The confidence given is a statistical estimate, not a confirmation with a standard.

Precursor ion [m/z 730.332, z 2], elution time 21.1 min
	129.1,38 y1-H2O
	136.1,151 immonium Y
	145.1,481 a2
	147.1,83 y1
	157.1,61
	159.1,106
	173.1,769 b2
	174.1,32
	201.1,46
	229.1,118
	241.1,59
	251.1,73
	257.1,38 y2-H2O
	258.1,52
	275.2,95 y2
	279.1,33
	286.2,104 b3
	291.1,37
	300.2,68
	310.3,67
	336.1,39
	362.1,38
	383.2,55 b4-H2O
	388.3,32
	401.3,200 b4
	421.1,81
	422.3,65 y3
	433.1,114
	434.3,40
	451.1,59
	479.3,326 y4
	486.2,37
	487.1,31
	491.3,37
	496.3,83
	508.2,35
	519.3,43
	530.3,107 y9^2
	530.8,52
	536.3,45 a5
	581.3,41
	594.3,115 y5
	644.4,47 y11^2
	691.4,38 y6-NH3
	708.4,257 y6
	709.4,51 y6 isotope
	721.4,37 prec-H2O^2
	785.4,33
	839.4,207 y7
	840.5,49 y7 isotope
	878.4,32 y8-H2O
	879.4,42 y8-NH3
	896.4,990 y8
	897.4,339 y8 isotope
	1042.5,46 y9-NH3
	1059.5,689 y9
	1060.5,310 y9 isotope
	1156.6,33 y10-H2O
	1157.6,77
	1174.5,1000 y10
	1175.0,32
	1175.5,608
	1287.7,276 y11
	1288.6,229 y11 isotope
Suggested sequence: TAIDYGMNDGFQK [confident]
Modified residues: none
Calculated monoisotopic mass: 1458.6449 Da
Explained intensity: 76%
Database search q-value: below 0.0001
From protein: Proton-translocating NADH-quinone oxidoreductase, chain L (Nmar_0285, A9A3Z7)
Residues: 643-655
Species: Nitrosopumilus maritimus
Neutral mass: 1458.649 Da
Stretches of unproven order: T1-A2

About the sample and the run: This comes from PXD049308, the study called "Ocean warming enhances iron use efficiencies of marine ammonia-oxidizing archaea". Sample species: Nitrosopumilus maritimus SCM1. Conditions of this sample: strain: SCM1; material: whole cells; medium: trace metal clean medium with 1 mM ammonia. Proteins were subjected to digestion with trypsin. Mass spectrometer: Orbitrap Fusion. Fragment tolerance: 0.5 m/z.